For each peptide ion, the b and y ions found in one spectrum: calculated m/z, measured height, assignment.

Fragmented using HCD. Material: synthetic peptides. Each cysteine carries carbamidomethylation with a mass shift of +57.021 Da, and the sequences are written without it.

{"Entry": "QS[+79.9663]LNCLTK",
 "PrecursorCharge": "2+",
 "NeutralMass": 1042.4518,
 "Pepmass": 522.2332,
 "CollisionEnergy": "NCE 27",
 "data": [[635.318, 10000, "y5"], [248.160, 9302, "y2"], [147.113, 7500, "y1"], [521.275, 6499, "y4"], [361.245, 2900, "y3"], [748.402, 2500, "y6"], [915.401, 1600, "y7"], [296.064, 700, "b2"], [374.705, 700, "y6²⁺"]]}

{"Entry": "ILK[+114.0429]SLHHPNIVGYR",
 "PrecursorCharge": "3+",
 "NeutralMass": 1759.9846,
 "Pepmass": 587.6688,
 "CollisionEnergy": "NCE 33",
 "data": [[818.452, 10000, "y7"], [767.916, 7100, "y12²⁺"], [824.458, 4099, "y13²⁺"], [646.847, 3501, "y11²⁺"], [955.511, 2700, "y8"], [175.119, 1801, "y1"], [494.272, 1500, "y4"], [721.399, 1400, "y6"], [227.175, 1300, "b2"], [546.789, 1300, "y9²⁺"], [943.547, 1300, "b7"], [409.730, 1200, "y7²⁺"], [607.356, 1200, "y5"], [478.259, 1100, "y8²⁺"], [469.313, 1000, "b3"], [338.182, 800, "y2"], [806.488, 800, "b6"], [1092.570, 800, "y9"], [395.204, 600, "y3"]]}

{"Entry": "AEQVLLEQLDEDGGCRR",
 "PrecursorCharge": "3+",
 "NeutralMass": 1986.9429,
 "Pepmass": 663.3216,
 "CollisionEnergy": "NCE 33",
 "data": [[780.875, 10000, "y13²⁺"], [724.333, 9199, "y12²⁺"], [605.294, 7402, "y5"], [329.146, 6602, "b3"], [830.410, 5698, "y14²⁺"], [425.185, 5601, "y7²⁺"], [303.150, 5200, "y5²⁺"], [201.087, 5098, "b2"], [667.791, 5000, "y11²⁺"], [175.119, 4099, "y1"], [894.439, 3501, "y15²⁺"], [603.270, 2800, "y10²⁺"], [428.214, 1700, "b4"], [849.363, 1300, "y7"], [360.664, 1200, "y6²⁺"], [539.241, 1100, "y9²⁺"], [720.321, 1000, "y6"], [482.699, 800, "y8²⁺"]]}

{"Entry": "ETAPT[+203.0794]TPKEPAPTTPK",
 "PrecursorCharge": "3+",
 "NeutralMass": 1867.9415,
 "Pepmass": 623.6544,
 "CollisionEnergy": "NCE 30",
 "data": [[244.166, 10000, "y2"], [1065.594, 8799, "y10"], [711.404, 4299, "y7"], [543.314, 3201, "y5"], [583.824, 1801, "y11²⁺"], [345.213, 1400, "y3"], [533.301, 1400, "y10²⁺"], [231.098, 1300, "b2"], [1166.642, 1100, "y11"], [840.446, 1000, "y8"], [819.933, 900, "y14²⁺"], [147.113, 800, "y1"], [784.414, 800, "y13²⁺"], [1423.695, 800, "b12"], [272.160, 500, "y5²⁺"], [356.205, 500, "y7²⁺"], [302.135, 200, "b3"], [614.351, 200, "y6"], [968.541, 200, "y9"]]}

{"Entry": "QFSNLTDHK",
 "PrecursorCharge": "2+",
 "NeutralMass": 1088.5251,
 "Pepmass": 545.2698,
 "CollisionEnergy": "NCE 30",
 "data": [[814.405, 10000, "y7"], [284.172, 7700, "y2"], [500.246, 5801, "y4"], [613.330, 3501, "y5"], [147.113, 3000, "y1"], [727.373, 2700, "y6"], [399.199, 2400, "y3"], [276.134, 2000, "b2"], [407.706, 1899, "y7²⁺"], [472.217, 1801, "b8²⁺"], [961.474, 1500, "y8"], [943.427, 1300, "b8"], [481.241, 900, "y8²⁺"], [364.190, 300, "y6²⁺"]]}

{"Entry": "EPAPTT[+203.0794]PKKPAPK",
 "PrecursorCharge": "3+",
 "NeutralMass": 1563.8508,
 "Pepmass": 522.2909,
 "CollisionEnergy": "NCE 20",
 "data": [[634.366, 10000, "y10²⁺"], [669.885, 4500, "y11²⁺"], [585.840, 1400, "y9²⁺"], [383.253, 600, "y7²⁺"], [535.316, 600, "y8²⁺"], [244.166, 300, "y2"], [412.255, 300, "y4"], [298.140, 200, "b3"]]}

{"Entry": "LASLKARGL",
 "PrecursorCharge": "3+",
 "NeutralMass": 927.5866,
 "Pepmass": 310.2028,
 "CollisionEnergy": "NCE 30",
 "data": [[544.357, 10000, "y5"], [416.262, 7300, "y4"], [372.740, 3601, "y7²⁺"], [408.259, 2600, "y8²⁺"], [657.441, 2500, "y6"], [272.682, 1801, "y5²⁺"], [329.224, 1700, "y6²⁺"], [744.473, 800, "y7"], [399.253, 700, "b8²⁺"], [345.224, 600, "y3"], [185.128, 500, "b2"], [132.102, 200, "y1"], [189.123, 200, "y2"], [272.160, 200, "b3"]]}

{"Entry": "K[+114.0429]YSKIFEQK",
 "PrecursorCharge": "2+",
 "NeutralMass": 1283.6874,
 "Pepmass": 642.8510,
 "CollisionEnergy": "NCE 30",
 "data": [[879.493, 10000, "y7"], [1010.531, 6499, "b7"], [275.171, 4500, "y2"], [551.282, 4399, "y4"], [147.113, 4299, "y1"], [734.420, 3601, "b5"], [1042.557, 3301, "y8"], [406.208, 3201, "b2"], [881.488, 3000, "b6"], [1138.589, 2700, "b8"], [664.366, 2600, "y5"], [493.241, 2300, "b3"], [621.336, 1899, "b4"], [404.214, 1700, "y3"], [792.461, 1700, "y6"], [569.798, 1100, "b8²⁺"], [505.769, 700, "b7²⁺"], [521.782, 400, "y8²⁺"], [441.248, 300, "b6²⁺"], [440.250, 100, "y7²⁺"]]}

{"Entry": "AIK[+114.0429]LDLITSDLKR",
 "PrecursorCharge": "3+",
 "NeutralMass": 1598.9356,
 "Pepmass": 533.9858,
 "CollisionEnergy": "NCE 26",
 "data": [[708.414, 10000, "y11²⁺"], [719.405, 5098, "y6"], [587.346, 4800, "y10²⁺"], [768.461, 2600, "b6"], [360.206, 2200, "y6²⁺"], [618.357, 2100, "y5"], [427.266, 1700, "b3"], [185.128, 1400, "b2"], [530.803, 1300, "y9²⁺"], [531.325, 1100, "y4"], [473.290, 1000, "y8²⁺"], [416.748, 700, "y7²⁺"], [655.377, 600, "b5"], [832.489, 600, "y7"], [881.545, 600, "b7"], [309.682, 500, "y5²⁺"], [416.298, 400, "y3"], [175.119, 300, "y1"], [491.800, 300, "b8²⁺"], [540.350, 300, "b4"], [764.956, 300, "y12²⁺"], [1060.600, 300, "y9"], [208.653, 200, "y3²⁺"], [303.214, 200, "y2"], [384.734, 200, "b6²⁺"], [441.276, 100, "b7²⁺"], [945.573, 100, "y8"]]}

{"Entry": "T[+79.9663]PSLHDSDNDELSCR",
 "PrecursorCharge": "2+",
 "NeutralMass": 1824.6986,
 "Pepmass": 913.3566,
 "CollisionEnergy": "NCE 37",
 "data": [[1210.464, 10000, "y10"], [1095.437, 7500, "y9"], [674.265, 5698, "y11²⁺"], [893.378, 4900, "y7"], [1347.523, 4800, "y11"], [664.308, 4600, "y5"], [535.266, 2400, "y4"], [1008.405, 1700, "y8"], [822.850, 1600, "y14²⁺"], [1460.607, 1600, "y12"], [422.182, 1500, "y3"], [730.807, 1400, "y12²⁺"], [175.119, 1100, "y1"], [779.335, 1000, "y6"], [335.150, 700, "y2"], [1547.639, 700, "y13"], [774.323, 600, "y13²⁺"]]}

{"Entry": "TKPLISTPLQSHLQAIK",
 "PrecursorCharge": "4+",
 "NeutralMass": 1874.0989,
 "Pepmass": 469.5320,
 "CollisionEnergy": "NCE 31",
 "data": [[567.835, 10000, "y10²⁺"], [378.893, 3401, "y10³⁺"], [147.113, 2400, "y1"], [796.468, 2300, "y7"], [519.309, 2000, "y9²⁺"], [924.526, 1899, "y8"], [440.287, 1801, "b4"], [572.377, 1000, "y5"], [230.150, 900, "b2"], [459.293, 900, "y4"], [462.767, 900, "y8²⁺"], [618.359, 900, "y11²⁺"], [661.875, 900, "y12²⁺"], [260.197, 800, "y2"], [331.234, 800, "y3"], [709.436, 800, "y6"], [1037.610, 700, "y9"], [640.403, 500, "b6"], [1134.663, 500, "y10"], [398.737, 400, "y7²⁺"], [553.371, 400, "b5"], [320.705, 200, "b6²⁺"], [371.229, 200, "b7²⁺"], [741.451, 200, "b7"]]}